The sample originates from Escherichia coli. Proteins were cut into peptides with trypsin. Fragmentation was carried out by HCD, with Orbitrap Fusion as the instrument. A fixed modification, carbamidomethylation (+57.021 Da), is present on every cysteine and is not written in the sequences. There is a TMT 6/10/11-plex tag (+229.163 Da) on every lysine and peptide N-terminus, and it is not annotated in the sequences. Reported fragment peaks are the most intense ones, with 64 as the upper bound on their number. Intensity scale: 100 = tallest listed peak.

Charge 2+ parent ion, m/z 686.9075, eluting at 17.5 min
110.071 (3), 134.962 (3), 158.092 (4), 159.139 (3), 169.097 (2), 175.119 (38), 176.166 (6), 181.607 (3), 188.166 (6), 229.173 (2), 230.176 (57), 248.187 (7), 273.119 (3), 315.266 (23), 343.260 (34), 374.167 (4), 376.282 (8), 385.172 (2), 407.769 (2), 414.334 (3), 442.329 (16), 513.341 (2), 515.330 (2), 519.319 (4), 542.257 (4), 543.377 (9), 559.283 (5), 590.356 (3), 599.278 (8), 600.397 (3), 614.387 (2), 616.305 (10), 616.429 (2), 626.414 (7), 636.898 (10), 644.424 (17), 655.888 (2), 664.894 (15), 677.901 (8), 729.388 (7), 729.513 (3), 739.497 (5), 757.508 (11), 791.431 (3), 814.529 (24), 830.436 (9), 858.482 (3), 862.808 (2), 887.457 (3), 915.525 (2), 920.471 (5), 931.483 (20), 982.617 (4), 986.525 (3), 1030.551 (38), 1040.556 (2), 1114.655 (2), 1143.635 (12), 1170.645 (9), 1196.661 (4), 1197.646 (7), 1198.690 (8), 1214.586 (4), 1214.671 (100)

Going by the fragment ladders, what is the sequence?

The 2+ precursor ion, m/z 686.9075, has neutral mass 1371.800 Da.

y ladder (C-terminus first), start = water + proton (19.018):
y1 175.119: +156.101 = R
y 559.283: +384.164 = a gap that this step does not resolve
y 616.305: +57.022 = G
y 729.388: +113.083 = L/I
y 830.436: +101.048 = T
y 931.483: +101.047 = T
y 1030.551: +99.068 = V
Gap between the last y ion and the whole peptide (MH+): 342.26 = L/I with the terminal +229.16

From a start of one proton (1.007), the b ions read from the N-terminal end:
b1 343.260: +342.253 = L/I with the terminal +229.16
b2 442.329: +99.069 = V
b3 543.377: +101.048 = T
b4 644.424: +101.047 = T
b5 757.508: +113.084 = L/I
b6 814.529: +57.021 = G
b8 982.617: +168.088 = perhaps A + P (order unknown)
b10 1198.690: +216.073 = perhaps D + T, or E + S (order unknown)
How far from the last b ion to MH+ minus water? 156.11 = R

Reading, N- to C-terminus: LVTTLG<168.088><216.073>R (unresolved stretches are given as masses). L = Leu or Ile.

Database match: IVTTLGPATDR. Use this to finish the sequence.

- PA: calculated 168.090, observed 168.088
- TD: calculated 216.075, observed 216.073
Peptide mass: 1371.792 Da (calculated).

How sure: very strong, 99%
Peak labels: 1030.551 is y10, 175.119 is y1, 343.260 is b1, 814.529 is b6, 315.266 is a1, 931.483 is y9, 644.424 is b4, 442.329 is b2, 757.508 is b5, 616.305 is y6, 543.377 is b3, 830.436 is y8, 677.901 is p-H2O^2+, 599.278 is y6-NH3, 1198.690 is b10, 626.414 is b4-H2O, 729.388 is y7, 739.497 is b5-H2O, 559.283 is y5, 158.092 is y1-NH3, 542.257 is y5-NH3, 982.617 is b8, 374.167 is y3-NH3, 414.334 is a2, 273.119 is y2-NH3, 729.513 is a5, 385.172 is int. PATD, 169.097 is int. PA